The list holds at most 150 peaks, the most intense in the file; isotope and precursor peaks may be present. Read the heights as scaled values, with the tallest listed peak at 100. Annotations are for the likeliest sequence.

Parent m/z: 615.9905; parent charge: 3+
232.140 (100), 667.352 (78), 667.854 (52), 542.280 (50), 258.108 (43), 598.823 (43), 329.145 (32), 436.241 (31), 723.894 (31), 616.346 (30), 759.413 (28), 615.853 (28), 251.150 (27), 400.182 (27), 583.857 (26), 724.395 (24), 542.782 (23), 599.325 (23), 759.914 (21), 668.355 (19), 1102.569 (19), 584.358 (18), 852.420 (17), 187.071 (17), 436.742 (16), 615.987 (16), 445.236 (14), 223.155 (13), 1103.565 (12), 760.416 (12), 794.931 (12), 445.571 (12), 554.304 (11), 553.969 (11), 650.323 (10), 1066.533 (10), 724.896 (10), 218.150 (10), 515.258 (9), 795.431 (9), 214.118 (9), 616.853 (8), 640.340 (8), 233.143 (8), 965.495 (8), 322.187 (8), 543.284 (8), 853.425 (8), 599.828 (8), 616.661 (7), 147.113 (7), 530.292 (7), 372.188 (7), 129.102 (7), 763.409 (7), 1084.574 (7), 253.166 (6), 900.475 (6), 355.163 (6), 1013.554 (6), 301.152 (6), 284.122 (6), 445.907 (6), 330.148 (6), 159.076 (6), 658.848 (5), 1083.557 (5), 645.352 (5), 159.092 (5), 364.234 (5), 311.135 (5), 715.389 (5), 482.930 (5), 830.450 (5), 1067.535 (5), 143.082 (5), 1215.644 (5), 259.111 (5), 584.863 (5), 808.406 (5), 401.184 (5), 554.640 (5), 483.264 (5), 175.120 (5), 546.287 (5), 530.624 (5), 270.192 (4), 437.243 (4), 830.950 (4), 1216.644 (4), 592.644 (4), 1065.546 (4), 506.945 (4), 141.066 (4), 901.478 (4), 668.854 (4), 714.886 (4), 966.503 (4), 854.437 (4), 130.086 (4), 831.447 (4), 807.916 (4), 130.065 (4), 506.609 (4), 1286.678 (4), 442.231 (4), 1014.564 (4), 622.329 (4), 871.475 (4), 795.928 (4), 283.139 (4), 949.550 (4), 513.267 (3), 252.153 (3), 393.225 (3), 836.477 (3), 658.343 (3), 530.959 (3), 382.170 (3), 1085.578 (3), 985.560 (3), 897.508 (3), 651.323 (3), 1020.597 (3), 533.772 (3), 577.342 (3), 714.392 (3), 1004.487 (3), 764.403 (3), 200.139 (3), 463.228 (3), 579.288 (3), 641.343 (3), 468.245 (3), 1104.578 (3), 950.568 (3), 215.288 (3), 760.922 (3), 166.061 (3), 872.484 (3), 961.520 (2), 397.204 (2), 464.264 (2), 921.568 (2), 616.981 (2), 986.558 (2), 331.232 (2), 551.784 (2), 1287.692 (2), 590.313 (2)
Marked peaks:
y1: 175.120
y2: 232.140
y5: 515.258
y8: 871.475
y8^2: 436.241
y10: 1083.557
y10^2: 542.280
y11^2: 598.823
y12^2: 667.352
y13^2: 723.894
y14^2: 759.413
y15^2: 794.931
y15^3: 530.292
y16^2: 830.450
y16^3: 553.969
b2: 187.071
b3: 258.108
b4: 329.145
b5: 400.182
b6: 513.267
b7: 650.323
b8: 763.409
b14^2: 714.886
b16^2: 807.916
y10-18: 1065.546
y10-17: 1066.533
y10-17^2: 533.772
y11-17^2: 590.313
y12-18^2: 658.343
b4-18: 311.135
b5-18: 382.170
a2: 159.076
a4: 301.152
a5: 372.188
a7: 622.329
precursor^3: 615.987
int AA: 143.082
int AAA: 214.118
int IH-28: 223.155
int IH: 251.150
int PAD: 284.122
int AIH: 322.187
int IHL: 364.234
int AAIH: 393.225
int HLPD: 463.228
y2 13C: 233.143
int IH 13C: 252.153
b3 13C: 259.111
b4 13C: 330.148
b5 13C: 401.184
y8^2 13C: 436.742
y8^2 13C2: 437.243
y15^3 13C: 530.624
y15^3 13C2: 530.959
y10^2 13C: 542.782
y10^2 13C2: 543.284
y16^3 13C: 554.304
y16^3 13C2: 554.640
y11^2 13C: 599.325
y11^2 13C2: 599.828
b7 13C: 651.323
y12^2 13C: 667.854
y12^2 13C2: 668.355
y12^2 13C3: 668.854
b14^2 13C: 715.389
y13^2 13C: 724.395
y13^2 13C2: 724.896
y14^2 13C: 759.914
y14^2 13C2: 760.416
y14^2 13C3: 760.922
y15^2 13C: 795.431
y15^2 13C2: 795.928
y16^2 13C: 830.950
y16^2 13C2: 831.447
y8 13C: 872.484
y10-17 13C: 1067.535
Potential peptides:
- ADAAAIHLPDSLRPADGR (99%)
Chemical formula: C78H128N26O26; Calculated mass: 1844.9493 Da; Precursor mass error: +0.2 ppm; Share of listed intensity explained: 69%; Observed mass: 1844.950 Da; Stretches of unproven order: A1-D2, P9-D10, S11-R13, A15-D16
Looks chimeric with: LRPLM(ox)SWIAK [z=2] - y1 147.113, y2 218.150, b2 270.192, y3 331.232, b6 714.392, b7 900.475, y8 961.520, b8 1013.554

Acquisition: Biological source: Frankia alni ACN14a. Experimental condition: strain: ACN14a. enzyme=trypsin. Mass spectrometer: Q Exactive.